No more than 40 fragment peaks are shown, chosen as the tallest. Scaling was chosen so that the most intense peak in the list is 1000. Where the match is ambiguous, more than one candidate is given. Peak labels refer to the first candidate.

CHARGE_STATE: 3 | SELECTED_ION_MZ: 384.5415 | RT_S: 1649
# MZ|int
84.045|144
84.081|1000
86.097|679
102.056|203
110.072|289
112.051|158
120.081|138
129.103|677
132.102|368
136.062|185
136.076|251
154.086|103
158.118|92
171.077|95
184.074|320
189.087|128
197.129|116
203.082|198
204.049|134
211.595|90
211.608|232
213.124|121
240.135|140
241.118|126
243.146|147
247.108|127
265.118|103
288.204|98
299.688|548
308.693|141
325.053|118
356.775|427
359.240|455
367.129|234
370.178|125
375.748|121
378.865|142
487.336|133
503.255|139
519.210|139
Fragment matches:
84.045 imm(E-H2O)
84.081 imm(K-NH3)
86.097 imm(L/I)
102.056 imm(E)
132.102 y(1)
136.076 imm(Y)
240.135 b(2)-H2O
241.118 b(2)-NH3
288.204 y(2)
299.688 y(5)-H2O^2
308.693 y(5)^2
359.240 y(3)
378.865 precursor-NH3^3
487.336 y(4)
503.255 y(8)-H2O^2
519.210 b(4)-NH3
Likeliest peptide: KEYDEKARL - near certain, 99%
Precursor error: +3.8 ppm
Matched intensity: 51%
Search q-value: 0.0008
Protein match: Terminal uridylyltransferase 4 (TUT4, Q5TAX3)

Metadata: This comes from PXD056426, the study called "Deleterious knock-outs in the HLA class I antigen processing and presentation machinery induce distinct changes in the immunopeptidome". Organism(s): Homo sapiens. The sample: strain: HAP1; material: cultured cells; extract: HLA class I immunopeptides (W6/32 immunoprecipitation). A protease was not used on the sample before the peptides were measured. Fragmentation: HCD; instrument: Q Exactive HF.